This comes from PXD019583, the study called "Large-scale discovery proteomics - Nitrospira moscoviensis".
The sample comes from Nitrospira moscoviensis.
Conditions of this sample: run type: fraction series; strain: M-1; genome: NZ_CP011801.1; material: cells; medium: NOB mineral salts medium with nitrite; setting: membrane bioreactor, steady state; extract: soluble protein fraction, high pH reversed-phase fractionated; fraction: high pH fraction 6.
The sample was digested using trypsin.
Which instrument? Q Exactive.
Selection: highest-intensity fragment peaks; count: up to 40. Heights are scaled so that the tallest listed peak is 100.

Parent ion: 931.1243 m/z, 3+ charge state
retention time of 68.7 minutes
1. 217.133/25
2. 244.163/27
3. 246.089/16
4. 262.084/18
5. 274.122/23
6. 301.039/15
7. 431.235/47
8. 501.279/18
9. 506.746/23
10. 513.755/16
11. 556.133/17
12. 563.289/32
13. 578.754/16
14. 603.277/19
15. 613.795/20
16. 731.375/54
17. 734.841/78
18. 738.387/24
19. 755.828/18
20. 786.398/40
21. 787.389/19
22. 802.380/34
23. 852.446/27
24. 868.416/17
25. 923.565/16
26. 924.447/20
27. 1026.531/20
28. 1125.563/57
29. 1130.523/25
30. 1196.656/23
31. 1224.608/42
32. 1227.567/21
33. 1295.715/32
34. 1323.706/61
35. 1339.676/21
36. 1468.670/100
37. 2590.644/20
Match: LC(cam)PVGREDVVVVPFSSFGDKGDQGAR [good]
Modified residues: carbamidomethylation on C2
Formula: C121H191N35O39S
Theoretical neutral mass: 2790.3759 Da
Precursor mass error: -8.9 ppm
Bond coverage: 7 of 25
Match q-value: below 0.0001
Protein match: Lipoprotein (NITMOv2_1259, A0A0K2GAQ7)
Location: 34-59
Observed mass: 2790.351 Da
Order not fixed by the main ion series: L1-C2, P3-V9, P13-D19, G21-D22, Q23-R26
Annotation: {"y4": 431.24, "y6": 603.28, "y7": 731.38, "y14": 1468.67, "y14^2+": 734.84, "b2": 274.12, "b9^2+": 513.76, "b10": 1125.56, "b10^2+": 563.29, "b12": 1323.71, "a12": 1295.72}